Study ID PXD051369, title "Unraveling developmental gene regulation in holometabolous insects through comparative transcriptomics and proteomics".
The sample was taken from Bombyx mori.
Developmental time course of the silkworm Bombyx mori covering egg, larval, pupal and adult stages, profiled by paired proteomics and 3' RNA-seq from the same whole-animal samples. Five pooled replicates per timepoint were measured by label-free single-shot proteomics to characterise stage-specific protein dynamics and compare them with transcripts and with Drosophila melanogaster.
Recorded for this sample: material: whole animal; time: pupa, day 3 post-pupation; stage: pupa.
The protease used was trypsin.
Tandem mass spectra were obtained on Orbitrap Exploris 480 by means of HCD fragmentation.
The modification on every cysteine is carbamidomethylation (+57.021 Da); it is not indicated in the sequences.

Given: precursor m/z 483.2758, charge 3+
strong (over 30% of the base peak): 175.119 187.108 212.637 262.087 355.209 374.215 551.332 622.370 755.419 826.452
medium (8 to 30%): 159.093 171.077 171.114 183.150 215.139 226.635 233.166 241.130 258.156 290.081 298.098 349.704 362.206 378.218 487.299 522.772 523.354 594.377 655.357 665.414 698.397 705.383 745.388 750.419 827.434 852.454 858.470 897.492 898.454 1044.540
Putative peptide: TRPPVAAGAT(-h2o)GLAQR (prob. 0.85)
Mods: dehydration on T10
Theoretical neutral mass: 1446.8055 Da
Share of listed intensity explained: 56%
Bonds covered: 10 of 14
Measured neutral mass: 1446.806 Da
Interpreted peaks:
- y8, 755.42
- b6, 622.37
- y1, 175.12
- b5, 551.33
- b3, 355.21
- y9, 826.45
- y3, 374.22
- b2-NH3, 241.13
- y10, 897.49
- b2, 258.16
- y7, 698.40
- a6, 594.38
- b4++, 226.64
- y8++, 378.22
- b8, 750.42
- internal VA, 171.11
- y7++, 349.70
- y4, 487.30